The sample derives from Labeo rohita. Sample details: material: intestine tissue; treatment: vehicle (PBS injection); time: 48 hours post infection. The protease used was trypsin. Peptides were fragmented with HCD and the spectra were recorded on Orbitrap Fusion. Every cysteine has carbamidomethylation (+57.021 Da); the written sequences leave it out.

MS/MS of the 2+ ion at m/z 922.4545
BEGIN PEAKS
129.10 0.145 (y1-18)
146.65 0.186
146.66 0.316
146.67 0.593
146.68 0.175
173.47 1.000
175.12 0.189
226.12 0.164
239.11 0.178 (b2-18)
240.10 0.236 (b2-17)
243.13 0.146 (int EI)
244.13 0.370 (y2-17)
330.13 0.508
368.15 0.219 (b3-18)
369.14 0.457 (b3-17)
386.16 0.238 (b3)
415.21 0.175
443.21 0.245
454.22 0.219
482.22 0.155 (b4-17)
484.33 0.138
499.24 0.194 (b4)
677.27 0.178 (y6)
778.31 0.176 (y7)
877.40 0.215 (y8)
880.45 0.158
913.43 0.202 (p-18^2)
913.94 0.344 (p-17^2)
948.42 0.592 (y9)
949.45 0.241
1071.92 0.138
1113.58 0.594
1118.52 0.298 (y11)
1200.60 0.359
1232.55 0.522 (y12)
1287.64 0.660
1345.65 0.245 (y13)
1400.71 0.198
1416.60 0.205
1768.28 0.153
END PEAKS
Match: QQEILNGIAVTDEDGNK
Posterior probability: 0.99
Modifications: none | Theoretical neutral mass: 1842.8959 Da | Bond coverage: 8 of 16 | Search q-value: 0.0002 | Protein match: Sidoreflexin (H4Q32_016380, A0ABQ8M6S0) | Protein positions: 196-212 | Neutral mass: 1842.894 Da | Residues the ladder does not order: Q1-E3, G7-I8, D12-K17
Looks chimeric with: AEEILSSPEQSSTPVLR/2 at m/z 921.98, with y1 175.12, b3 330.13, b4 443.21, y10 1113.58, y11 1200.60, y12 1287.64